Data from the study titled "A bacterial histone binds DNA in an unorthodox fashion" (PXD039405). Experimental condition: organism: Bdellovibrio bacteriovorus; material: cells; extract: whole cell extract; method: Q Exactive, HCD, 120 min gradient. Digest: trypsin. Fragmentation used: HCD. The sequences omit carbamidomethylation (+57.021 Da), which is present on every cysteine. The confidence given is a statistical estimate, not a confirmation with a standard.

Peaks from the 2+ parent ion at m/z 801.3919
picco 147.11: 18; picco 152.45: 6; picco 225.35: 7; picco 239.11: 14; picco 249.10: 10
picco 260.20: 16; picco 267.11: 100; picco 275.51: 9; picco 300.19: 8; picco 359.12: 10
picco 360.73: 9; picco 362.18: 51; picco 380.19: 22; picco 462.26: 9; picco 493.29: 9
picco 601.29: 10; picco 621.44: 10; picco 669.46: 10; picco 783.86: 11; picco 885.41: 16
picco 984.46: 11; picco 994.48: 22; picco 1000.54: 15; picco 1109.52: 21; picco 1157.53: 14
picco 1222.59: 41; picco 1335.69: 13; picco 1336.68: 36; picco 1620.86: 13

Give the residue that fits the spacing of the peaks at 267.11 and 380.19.
Observed difference: 113.08. Matching residue: leucine or isoleucine (L/I). Residue mass: 113.08.

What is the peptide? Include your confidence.
HEIIDGGYVQDDIK
Probability: 98%

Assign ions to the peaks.
y1+ (147.11); a2+ (239.11); b2-H2O+ (249.10); y2+ (260.20); b2+ (267.11); internal QDD (359.12); b3-H2O+ (362.18); b3+ (380.19); y5-NH3+ (601.29); b8+ (885.41); y9+ (994.48); y10+ (1109.52); y11+ (1222.59); y12+ (1335.69)

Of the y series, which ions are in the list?
y1, y2, y9, y10, y11 and y12.

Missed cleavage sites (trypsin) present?
None were missed.

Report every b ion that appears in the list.
b2, b3 and b8.